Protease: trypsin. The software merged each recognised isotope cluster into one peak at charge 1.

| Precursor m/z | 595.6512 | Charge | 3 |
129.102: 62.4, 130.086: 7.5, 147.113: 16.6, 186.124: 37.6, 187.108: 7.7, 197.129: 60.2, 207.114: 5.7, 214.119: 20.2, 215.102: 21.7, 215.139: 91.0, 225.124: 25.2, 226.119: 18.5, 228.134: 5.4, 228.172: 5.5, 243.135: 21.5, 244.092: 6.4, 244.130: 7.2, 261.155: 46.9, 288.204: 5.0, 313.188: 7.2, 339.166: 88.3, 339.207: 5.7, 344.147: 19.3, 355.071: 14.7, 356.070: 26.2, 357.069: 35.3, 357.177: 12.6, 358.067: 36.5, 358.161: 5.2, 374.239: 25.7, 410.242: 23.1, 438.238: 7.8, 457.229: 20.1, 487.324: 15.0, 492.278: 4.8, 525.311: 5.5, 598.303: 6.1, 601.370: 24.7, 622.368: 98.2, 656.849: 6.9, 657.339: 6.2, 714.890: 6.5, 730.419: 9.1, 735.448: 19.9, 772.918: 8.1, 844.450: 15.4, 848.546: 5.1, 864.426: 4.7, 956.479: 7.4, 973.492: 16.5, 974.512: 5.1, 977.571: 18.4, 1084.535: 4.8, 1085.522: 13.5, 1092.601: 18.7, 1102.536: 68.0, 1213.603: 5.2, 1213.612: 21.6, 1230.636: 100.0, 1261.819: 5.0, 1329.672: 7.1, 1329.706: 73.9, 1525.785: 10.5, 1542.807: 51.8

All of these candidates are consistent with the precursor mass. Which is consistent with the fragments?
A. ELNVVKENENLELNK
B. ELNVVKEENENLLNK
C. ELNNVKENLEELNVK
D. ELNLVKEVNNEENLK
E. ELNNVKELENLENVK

It's B: ELNVVKEENENLLNK.

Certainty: 0.99
Explained peaks: 129.102 y(1)-H2O, 130.086 y(1)-NH3, 147.113 y(1), 186.124 int(NV-CO), 214.119 int(NV), 215.139 a(2), 225.124 b(2)-H2O, 228.134 int(LN), 228.172 int(VK), 243.135 b(2), 244.092 int(EN), 244.130 y(2)-NH3, 261.155 y(2), 313.188 int(NVV), 339.166 b(3)-H2O, 357.177 b(3), 374.239 y(3), 438.238 b(4)-H2O, 487.324 y(4), 601.370 y(5), 656.849 y(11)-NH3^2+, 714.890 y(12)^2+, 730.419 y(6), 844.450 y(7), 956.479 y(8)-NH3, 973.492 y(8), 1084.535 y(9)-H2O, 1085.522 y(9)-NH3, 1102.536 y(9), 1213.603 y(10)-NH3, 1230.636 y(10), 1329.706 y(11), 1525.785 y(13)-NH3, 1542.807 y(13)